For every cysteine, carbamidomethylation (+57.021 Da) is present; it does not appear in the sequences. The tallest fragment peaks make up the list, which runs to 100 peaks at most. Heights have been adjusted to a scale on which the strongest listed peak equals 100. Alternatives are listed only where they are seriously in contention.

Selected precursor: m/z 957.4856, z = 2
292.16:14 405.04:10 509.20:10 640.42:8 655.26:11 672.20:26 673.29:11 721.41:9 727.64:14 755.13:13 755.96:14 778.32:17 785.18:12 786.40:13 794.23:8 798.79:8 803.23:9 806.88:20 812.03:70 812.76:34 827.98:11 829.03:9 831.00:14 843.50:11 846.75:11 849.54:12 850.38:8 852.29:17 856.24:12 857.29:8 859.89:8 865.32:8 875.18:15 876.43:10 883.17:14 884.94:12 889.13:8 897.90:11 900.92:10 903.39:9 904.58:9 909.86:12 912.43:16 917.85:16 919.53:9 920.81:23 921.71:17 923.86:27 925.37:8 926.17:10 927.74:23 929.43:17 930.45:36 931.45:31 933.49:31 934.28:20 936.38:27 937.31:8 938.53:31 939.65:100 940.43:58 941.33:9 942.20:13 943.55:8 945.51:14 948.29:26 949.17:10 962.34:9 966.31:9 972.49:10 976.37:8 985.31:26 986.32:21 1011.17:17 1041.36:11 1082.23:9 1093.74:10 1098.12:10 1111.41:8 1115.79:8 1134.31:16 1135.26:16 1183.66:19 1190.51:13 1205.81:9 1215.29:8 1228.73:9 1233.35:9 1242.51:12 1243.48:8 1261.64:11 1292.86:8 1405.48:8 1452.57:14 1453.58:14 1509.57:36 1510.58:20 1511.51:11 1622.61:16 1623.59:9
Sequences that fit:
1. YQIGPEQIEALYQYAK	99%
Mods: none; Calculated mass: 1912.9571 Da; Precursor error: -0.2 ppm; Bond coverage: 8 of 15; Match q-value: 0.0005
Annotated peaks:
  292.16 b2
  405.04 b3
  509.20 y4
  672.20 y5
  673.29 y5+i
  785.18 y6
  812.03 y14^2
  856.24 y7
  857.29 y7+i
  929.43 b8
  948.29 precursor-H2O^2
  985.31 y8
  1041.36 b9-NH3
  1111.41 b10-H2O
  1242.51 b11
  1243.48 b11+i
  1405.48 b12
  1452.57 y12
  1453.58 y12+i
  1509.57 y13
  1510.58 y13+i
  1622.61 y14
  1623.59 y14+i

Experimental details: The protease used was trypsin. The fragmentation method was CID. Expect fragment mass errors of up to 0.5 m/z.